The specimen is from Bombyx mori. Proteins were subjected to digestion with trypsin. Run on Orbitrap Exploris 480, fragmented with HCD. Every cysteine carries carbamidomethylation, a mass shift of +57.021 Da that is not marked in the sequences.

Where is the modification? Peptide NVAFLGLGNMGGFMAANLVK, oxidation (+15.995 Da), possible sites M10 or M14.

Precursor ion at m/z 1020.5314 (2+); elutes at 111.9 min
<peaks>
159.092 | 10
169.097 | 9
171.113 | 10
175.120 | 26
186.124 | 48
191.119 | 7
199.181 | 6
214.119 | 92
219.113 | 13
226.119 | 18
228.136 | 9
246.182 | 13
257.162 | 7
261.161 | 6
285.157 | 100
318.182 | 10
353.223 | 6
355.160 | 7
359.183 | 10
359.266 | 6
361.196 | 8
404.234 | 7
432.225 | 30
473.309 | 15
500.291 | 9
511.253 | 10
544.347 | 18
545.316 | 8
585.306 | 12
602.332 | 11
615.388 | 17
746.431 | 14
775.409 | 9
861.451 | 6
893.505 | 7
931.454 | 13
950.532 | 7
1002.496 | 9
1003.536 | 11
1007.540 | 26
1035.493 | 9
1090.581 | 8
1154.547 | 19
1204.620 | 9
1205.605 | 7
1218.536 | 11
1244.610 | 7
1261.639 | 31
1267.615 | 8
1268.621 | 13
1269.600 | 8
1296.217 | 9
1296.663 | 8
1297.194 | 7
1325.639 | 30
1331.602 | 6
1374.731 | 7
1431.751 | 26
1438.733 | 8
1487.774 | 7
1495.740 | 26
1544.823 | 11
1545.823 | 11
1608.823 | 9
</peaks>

M10 is the modified position, so the peptide reads NVAFLGLGNM(ox)GGFMAANLVK. When tested against y(7) at 746.431, y(8) at 893.505 and y(10) at 1007.540, the placement at M10 holds and the placement at M14 does not.

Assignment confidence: 0.90
Peak labels: internal VA 171.11 | a(2) 186.12 | internal AF-CO 191.12 | b(2) 214.12 | internal AF 219.11 | internal NL 228.14 | y(2) 246.18 | a(3) 257.16 | internal FL 261.16 | b(3) 285.16 | internal VAF 318.18 | y(3) 359.27 | a(4) 404.23 | b(4) 432.23 | y(4) 473.31 | y(5) 544.35 | b(5) 545.32 | b(6)-NH3 585.31 | b(6) 602.33 | y(6) 615.39 | y(7) 746.43 | y(8) 893.51 | y(10) 1007.54 | y(11)-CH4SO 1090.58 | y(12)-CH4SO 1204.62 | y(13)-CH4SO 1261.64 | y(12) 1268.62 | y(13) 1325.64 | y(14)-CH4SO 1374.73 | y(15)-CH4SO 1431.75 | y(14) 1438.73 | y(15) 1495.74 | y(16)-CH4SO 1544.82 | y(16)-CH4SO isotope 1545.82 | y(16) 1608.82